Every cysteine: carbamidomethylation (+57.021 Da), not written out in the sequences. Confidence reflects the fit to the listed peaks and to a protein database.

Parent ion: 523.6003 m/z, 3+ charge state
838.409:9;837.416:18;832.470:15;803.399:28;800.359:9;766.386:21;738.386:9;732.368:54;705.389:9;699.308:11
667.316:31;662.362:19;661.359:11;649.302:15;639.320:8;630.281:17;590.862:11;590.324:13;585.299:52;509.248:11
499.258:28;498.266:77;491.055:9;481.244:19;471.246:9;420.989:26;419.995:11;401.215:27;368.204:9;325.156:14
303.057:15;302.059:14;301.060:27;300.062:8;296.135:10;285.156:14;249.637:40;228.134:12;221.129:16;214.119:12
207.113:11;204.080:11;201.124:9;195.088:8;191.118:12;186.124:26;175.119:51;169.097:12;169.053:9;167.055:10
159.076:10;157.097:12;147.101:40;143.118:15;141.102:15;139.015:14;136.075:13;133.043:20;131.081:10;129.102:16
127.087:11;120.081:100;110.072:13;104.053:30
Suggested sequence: GHTGGVTGVAFSPPER
Assignment confidence: near certain, 99%
Lower-ranked matches: none in contention
Elemental formula: C68H105N21O22
Monoisotopic mass: 1567.7743 Da
Error: +3.0 ppm
Intensity explained: 56%
Cleavages seen: 10 of 15
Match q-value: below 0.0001
Protein match: Nephrocystin 3-like N-terminal domain-containing protein (CHLRE_04g222000v5, A0A2K3DUD7)
Location: 1318-1333
Measured neutral mass: 1567.779 Da
Ions assigned: 175.12 (y1), 401.22 (y3), 498.27 (y4), 249.64 (y4++), 585.30 (y5), 732.37 (y6), 803.40 (y7), 195.09 (b2), 296.14 (b3), 509.25 (b6), 667.32 (b8), 766.39 (b9), 837.42 (b10), 481.24 (y4-NH3), 471.25 (y9-H2O++), 649.30 (b8-H2O), 325.16 (b8-H2O++), 639.32 (a8), 738.39 (a9), 129.10 (int. GV-CO), 131.08 (int. TG-CO), 157.10 (int. GV), 159.08 (int. TG), 201.12 (int. VT), 214.12 (int. GGV), 228.13 (int. GVA), 110.07 (immonium H), 120.08 (immonium F)

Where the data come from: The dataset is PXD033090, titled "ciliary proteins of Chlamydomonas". Taxon: Chlamydomonas reinhardtii. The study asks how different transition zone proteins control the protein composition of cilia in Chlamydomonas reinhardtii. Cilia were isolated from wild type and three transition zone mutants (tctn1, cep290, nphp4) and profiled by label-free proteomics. Recorded for this sample: strain: 21gr (CC-1690, mt+); genotype: wild type; material: cilia. Proteolysis was carried out with trypsin. Instrument used: Q Exactive HF. Fragmentation used: HCD.